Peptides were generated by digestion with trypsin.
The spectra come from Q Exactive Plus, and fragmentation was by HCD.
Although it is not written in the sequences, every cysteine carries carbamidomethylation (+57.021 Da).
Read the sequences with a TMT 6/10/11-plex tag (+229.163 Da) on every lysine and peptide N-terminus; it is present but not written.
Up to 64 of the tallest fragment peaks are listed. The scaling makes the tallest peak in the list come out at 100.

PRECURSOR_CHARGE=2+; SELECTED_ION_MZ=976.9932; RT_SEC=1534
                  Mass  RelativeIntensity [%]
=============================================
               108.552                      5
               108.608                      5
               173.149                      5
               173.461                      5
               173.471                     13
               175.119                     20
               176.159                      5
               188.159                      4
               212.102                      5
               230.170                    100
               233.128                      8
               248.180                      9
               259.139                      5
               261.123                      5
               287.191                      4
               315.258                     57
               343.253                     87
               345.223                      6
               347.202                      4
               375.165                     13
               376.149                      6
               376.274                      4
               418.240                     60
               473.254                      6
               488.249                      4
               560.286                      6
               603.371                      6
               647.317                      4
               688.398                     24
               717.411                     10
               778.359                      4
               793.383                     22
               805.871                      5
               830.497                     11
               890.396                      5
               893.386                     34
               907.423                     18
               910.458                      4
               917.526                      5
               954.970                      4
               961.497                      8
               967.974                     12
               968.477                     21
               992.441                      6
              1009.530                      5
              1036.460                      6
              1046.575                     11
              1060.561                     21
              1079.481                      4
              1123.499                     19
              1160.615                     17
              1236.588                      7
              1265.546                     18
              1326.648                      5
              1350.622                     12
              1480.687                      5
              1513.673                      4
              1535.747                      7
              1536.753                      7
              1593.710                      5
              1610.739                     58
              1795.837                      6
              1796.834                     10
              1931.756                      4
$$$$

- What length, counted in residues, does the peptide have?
  Its length is 15 residues.

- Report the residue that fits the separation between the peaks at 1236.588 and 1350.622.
  Gap of 114.034 observed, consistent with residue mass 114.043 for asparagine (N).

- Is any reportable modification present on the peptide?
  No, none.

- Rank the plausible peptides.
  1. LPYNLSENPYDAATR, probability 99%

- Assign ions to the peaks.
  230.170 (cleaved tag), 343.253 (b1), 418.240 (y4), 1610.739 (y14), 315.258 (a1), 793.383 (y7), 968.477 (precursor-NH3(2+)), 175.119 (y1), 1123.499 (y10), 907.423 (y8), 1160.615 (b8), 375.165 (int(PYN)), 1350.622 (y12), 1046.575 (b7), 830.497 (b5), 717.411 (b4), 233.128 (int(PY-CO)), 1536.753 (b11+i), 1236.588 (y11), 1535.747 (b11), 1036.460 (y9), 603.371 (b3), 376.149 (int(PYD)), 1593.710 (y14-NH3), 890.396 (y8-NH3), 212.102 (int(NP)), 917.526 (b6), 805.871 (y14(2+)), 261.123 (int(PY)), 259.139 (y2-NH3), 347.202 (y3), 1513.673 (y13), 488.249 (int(PYNL))